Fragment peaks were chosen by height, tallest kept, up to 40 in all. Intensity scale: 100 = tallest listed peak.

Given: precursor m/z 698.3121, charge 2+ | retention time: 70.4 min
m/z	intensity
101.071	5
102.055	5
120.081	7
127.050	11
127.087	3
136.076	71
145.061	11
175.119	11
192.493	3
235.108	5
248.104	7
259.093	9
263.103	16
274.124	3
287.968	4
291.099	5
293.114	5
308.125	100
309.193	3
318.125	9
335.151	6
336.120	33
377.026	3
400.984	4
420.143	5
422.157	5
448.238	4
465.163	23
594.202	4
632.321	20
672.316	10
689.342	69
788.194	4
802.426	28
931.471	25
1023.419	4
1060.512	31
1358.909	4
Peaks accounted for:
mz,ion
175.119,y1
335.151,y2
448.238,y3
632.321,y5
689.342,y6
802.426,y7
931.471,y8
1060.512,y9
336.120,b2
465.163,b3
594.202,b4
318.125,y2-NH3
672.316,y6-NH3
145.061,a1
308.125,a2
259.093,internal EE
274.124,internal IC(+57.02)
293.114,internal YE
422.157,internal YEE
102.055,imm E
136.076,imm Y
Peptide call: (+57.02)-DYEEIGPSIC(+57.02)R
Posterior probability: 65%
Also possible: D(+57.02)YEEIGPSIC(+57.02)R (5%)
The doubt is over which residue is modified.
Precursor neutral mass: 1394.610 Da

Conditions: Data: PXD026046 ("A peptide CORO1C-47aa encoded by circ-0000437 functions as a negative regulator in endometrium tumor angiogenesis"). The sample material stems from Homo sapiens. The sample: strain: Ishikawa; material: cells; treatment: anti-HA immunoprecipitation. Digestion: trypsin. The peptide ions were fragmented by HCD; the mass spectrometer was LTQ Orbitrap Elite.